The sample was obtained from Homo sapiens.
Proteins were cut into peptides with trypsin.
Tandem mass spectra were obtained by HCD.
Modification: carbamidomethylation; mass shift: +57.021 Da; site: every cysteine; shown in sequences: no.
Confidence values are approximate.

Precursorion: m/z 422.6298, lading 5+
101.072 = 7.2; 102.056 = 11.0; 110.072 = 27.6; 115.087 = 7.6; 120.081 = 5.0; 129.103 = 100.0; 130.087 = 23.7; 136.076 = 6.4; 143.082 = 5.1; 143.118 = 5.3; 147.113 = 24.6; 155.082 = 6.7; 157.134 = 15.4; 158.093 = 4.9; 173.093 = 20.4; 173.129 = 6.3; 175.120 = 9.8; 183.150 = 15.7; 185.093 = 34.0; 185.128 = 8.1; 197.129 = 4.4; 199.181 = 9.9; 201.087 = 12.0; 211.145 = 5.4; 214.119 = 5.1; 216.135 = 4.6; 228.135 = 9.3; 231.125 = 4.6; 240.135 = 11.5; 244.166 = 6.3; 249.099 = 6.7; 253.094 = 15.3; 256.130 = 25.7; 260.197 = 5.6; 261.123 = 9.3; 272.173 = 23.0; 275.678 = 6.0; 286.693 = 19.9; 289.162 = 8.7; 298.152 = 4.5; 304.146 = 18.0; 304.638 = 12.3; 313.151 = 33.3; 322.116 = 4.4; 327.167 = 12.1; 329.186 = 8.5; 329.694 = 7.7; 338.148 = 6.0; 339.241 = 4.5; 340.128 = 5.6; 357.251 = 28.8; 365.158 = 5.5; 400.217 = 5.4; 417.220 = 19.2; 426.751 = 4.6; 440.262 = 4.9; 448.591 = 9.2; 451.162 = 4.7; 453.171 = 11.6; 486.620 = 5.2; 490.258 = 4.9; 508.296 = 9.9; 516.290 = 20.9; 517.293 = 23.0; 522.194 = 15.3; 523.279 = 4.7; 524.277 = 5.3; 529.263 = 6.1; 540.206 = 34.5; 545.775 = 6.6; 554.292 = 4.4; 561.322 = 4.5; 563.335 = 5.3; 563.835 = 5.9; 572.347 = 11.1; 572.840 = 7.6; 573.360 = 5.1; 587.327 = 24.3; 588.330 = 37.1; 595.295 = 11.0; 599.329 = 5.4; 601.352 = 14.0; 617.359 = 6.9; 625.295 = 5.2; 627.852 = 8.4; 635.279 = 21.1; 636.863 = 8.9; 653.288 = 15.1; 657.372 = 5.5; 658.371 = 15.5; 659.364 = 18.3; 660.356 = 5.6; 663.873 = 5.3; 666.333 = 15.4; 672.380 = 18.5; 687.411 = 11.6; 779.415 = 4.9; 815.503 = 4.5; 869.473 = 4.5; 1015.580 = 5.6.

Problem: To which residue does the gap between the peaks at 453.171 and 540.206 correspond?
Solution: The match is serine (S): gap 87.035, residue mass 87.032.

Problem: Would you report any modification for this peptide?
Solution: No.

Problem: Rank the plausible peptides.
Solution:
1. AEHDSILAEKAEKDSKPIK | 99%

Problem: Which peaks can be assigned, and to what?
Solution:
m/z 102.06: Imm-E
m/z 110.07: Imm-H
m/z 129.10: y1-H2O
m/z 130.09: y1-NH3
m/z 147.11: y1
m/z 173.09: a2
m/z 201.09: b2
m/z 260.20: y2
m/z 286.69: y5^2
m/z 322.12: int(HDS-H2O)
m/z 338.15: b3
m/z 339.24: y3-H2O
m/z 340.13: int(HDS)
m/z 357.25: y3
m/z 400.22: int(AEKA)
m/z 448.59: y12^3
m/z 453.17: b4
m/z 508.30: y9^2
m/z 522.19: b5-H2O
m/z 540.21: b5
m/z 563.34: y10-H2O^2
m/z 563.84: y10-NH3^2
m/z 572.35: y10^2
m/z 625.30: a6
m/z 627.85: y11-H2O^2
m/z 635.28: b6-H2O
m/z 636.86: y11^2
m/z 653.29: b6
m/z 663.87: y12-NH3^2
m/z 672.38: y12^2
m/z 687.41: y6
m/z 815.50: y7
m/z 1015.58: y9

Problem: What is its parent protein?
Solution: Threonine--tRNA ligase 1, cytoplasmic (TARS1, P26639), residues 66 to 84.

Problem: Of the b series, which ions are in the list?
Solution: b2, b3, b4, b5 and b6.

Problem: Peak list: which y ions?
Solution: y1, y2, y3, y5, y6, y7, y9, y10, y11 and y12.

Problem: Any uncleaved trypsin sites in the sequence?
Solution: 2, C-terminal to K10 and K13.